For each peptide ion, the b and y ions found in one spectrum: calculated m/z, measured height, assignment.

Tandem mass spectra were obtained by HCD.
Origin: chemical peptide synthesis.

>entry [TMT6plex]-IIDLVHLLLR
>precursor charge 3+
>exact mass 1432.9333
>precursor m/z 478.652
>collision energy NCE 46
#m/z (Th), Relative (%), ion
175.119, 28, y1
288.203, 5, y2
326.219, 4, y5^2
343.254, 26, b1
401.287, 13, y3
456.338, 12, b2
514.371, 24, y4
571.365, 100, b3
651.430, 11, y5
684.449, 15, b4
750.498, 2, y6
783.518, 5, b5

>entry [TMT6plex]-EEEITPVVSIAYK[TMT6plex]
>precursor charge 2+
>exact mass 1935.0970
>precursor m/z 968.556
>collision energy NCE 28
#m/z (Th), Relative (%), ion
359.213, 18, b1
376.276, 31, y1
488.255, 22, b2
539.339, 33, y2
610.376, 41, y3
617.298, 48, b3
723.460, 12, y4
730.382, 58, b4
810.492, 37, y5
831.430, 100, b5
909.561, 19, y6
1008.629, 3, y7
1027.551, 16, b7
1105.682, 87, y8
1126.619, 21, b8
1206.729, 44, y9
1213.651, 10, b9
1319.814, 14, y10
1326.735, 10, b10
1397.773, 17, b11
1448.856, 11, y11
1560.836, 5, b12
1577.899, 7, y12

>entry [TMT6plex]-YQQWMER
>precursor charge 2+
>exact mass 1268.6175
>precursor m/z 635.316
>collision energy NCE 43
#m/z (Th), Relative (%), ion
175.119, 100, y1
304.162, 9, y2
393.234, 44, b1
435.202, 8, y3
521.292, 59, b2
649.351, 85, b3
749.340, 7, y5
835.430, 20, b4
877.398, 11, y6
966.471, 4, b5

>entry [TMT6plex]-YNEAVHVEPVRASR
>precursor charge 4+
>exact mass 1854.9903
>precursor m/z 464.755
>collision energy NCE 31
#m/z (Th), Relative (%), ion
175.119, 8, y1
262.151, 2, y2
333.188, 7, y3
343.209, 38, y6^2
350.865, 72, y9^3
383.888, 7, y10^3
393.234, 9, b1
407.567, 5, y11^3
407.730, 24, y7^2
457.264, 91, y8^2
472.245, 17, b6^2
488.595, 1, y13^3
507.276, 30, b2
521.780, 3, b7^2
525.794, 100, y9^2
561.300, 1, b13^3
575.328, 29, y10^2
586.301, 11, b8^2
610.847, 8, y11^2
634.827, 2, b9^2
636.319, 70, b3
675.368, 1, y12^2
685.410, 6, y6
707.356, 72, b4
732.389, 4, y13^2
806.425, 44, b5
814.453, 3, y7
913.521, 2, y8

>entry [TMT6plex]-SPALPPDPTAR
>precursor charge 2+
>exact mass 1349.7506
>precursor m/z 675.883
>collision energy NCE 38
#m/z (Th), Relative (%), ion
175.119, 10, y1
246.156, 1, y2
317.202, 21, b1
377.198, 2, y7^2
444.257, 100, y4
485.292, 22, b3
598.376, 33, b4
656.336, 1, y6
695.429, 1, b5
753.389, 9, y7
866.473, 1, y8
907.509, 11, b7
1034.563, 7, y10

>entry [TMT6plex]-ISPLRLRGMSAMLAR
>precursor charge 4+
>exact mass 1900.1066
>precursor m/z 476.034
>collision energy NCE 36
#m/z (Th), Relative (%), ion
175.119, 100, y1
245.644, 8, y4^2
246.156, 38, y2
343.254, 31, b1
355.908, 15, b7^3
359.240, 92, y3
398.766, 8, b5^2
430.286, 77, b2
447.606, 15, b10^3
471.285, 31, b11^3
490.281, 69, y4
491.283, 23, y13^3
514.965, 46, b12^3
520.294, 15, y14^3
552.660, 31, b13^3
561.318, 31, y5
576.339, 15, b14^3
706.424, 8, b11^2
771.944, 38, b12^2

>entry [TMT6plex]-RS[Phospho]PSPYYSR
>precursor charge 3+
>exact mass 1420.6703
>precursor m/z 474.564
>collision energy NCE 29
#m/z (Th), Relative (%), ion
175.119, 9, y1
193.639, 9, b1^2
262.151, 3, y2
277.138, 100, b2^2
343.169, 18, y5^2
369.181, 25, b4^2
386.271, 2, b1
386.685, 1, y6^2
417.707, 3, b5^2
425.214, 6, y3
435.211, 12, y7^2
499.239, 2, b6^2
580.771, 2, b7^2
588.278, 6, y4
685.330, 84, y5
772.362, 3, y6
869.415, 30, y7

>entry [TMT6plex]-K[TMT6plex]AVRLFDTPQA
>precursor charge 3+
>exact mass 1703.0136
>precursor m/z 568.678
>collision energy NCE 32
#m/z (Th), Relative (%), ion
218.114, 4, y2
294.218, 4, b1^2
315.166, 27, y3
329.736, 2, b2^2
379.270, 2, b3^2
416.214, 5, y4
457.321, 2, b4^2
587.397, 5, b6^2
644.911, 100, b7^2
695.435, 74, b8^2
743.961, 2, b9^2
807.990, 8, b10^2

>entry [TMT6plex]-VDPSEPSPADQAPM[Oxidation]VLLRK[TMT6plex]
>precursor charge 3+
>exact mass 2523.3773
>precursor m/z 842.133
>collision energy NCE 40
#m/z (Th), Relative (%), ion
329.239, 20, b1
376.276, 18, y1
379.776, 2, y4^2
429.310, 3, y5^2
444.266, 100, b2
532.377, 2, y2
541.318, 3, b3
551.354, 1, y7^2
628.350, 8, b4
645.461, 2, y3
650.902, 2, y9^2
757.393, 40, b5
758.545, 4, y4
792.461, 2, y12^2
854.446, 2, b6
857.613, 3, y5
941.478, 16, b7
1101.702, 2, y7
1224.595, 9, b10
1352.653, 1, b11

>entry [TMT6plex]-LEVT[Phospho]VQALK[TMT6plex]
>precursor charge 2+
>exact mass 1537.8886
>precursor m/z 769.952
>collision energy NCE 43
#m/z (Th), Relative (%), ion
343.254, 53, b1
376.276, 67, y1
472.297, 100, b2
489.360, 29, y2
560.397, 29, y3
571.365, 23, b3
688.456, 18, y4
787.524, 11, y5

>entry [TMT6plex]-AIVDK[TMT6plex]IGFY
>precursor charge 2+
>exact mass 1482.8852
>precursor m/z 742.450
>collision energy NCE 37
#m/z (Th), Relative (%), ion
301.207, 55, b1
329.150, 2, y2
414.291, 45, b2
493.326, 49, b5^2
513.360, 27, b3
549.868, 31, b6^2
578.379, 43, b7^2
628.387, 100, b4
651.913, 31, b8^2
856.513, 71, y5
971.540, 27, y6
985.645, 3, b5
1070.608, 34, y7
1183.692, 27, y8

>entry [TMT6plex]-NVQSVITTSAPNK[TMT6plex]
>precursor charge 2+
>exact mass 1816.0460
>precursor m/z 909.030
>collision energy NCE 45
#m/z (Th), Relative (%), ion
344.213, 100, b1
376.276, 26, y1
443.282, 43, b2
490.319, 9, y2
571.340, 51, b3
587.371, 42, y3
658.372, 53, b4
745.441, 4, y5
757.441, 23, b5
846.488, 2, y6
870.525, 10, b6
947.536, 2, y7
971.572, 3, b7

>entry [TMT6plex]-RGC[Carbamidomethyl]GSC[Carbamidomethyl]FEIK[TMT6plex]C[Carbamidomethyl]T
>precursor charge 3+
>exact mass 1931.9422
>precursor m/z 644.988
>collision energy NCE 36
#m/z (Th), Relative (%), ion
120.066, 7, y1
222.150, 4, b2^2
280.096, 11, y2
374.192, 7, b5^2
386.271, 16, b1
454.207, 45, b6^2
527.742, 26, b7^2
592.263, 100, b8^2
637.354, 85, y3
648.805, 17, b9^2
747.377, 10, b5
750.438, 52, y4
827.434, 17, b10^2
879.481, 40, y5
1026.549, 25, y6
1054.476, 10, b7
1183.519, 43, b8
1296.603, 14, b9

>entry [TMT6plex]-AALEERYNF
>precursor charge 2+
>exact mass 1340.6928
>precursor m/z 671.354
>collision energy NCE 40
#m/z (Th), Relative (%), ion
166.086, 8, y1
280.129, 10, y2
301.207, 57, b1
372.244, 82, b2
450.261, 48, b6^2
485.328, 74, b3
531.793, 6, b7^2
588.814, 11, b8^2
599.294, 28, y4
614.371, 100, b4
728.336, 43, y5
743.414, 39, b5
970.463, 6, y7
1041.500, 18, y8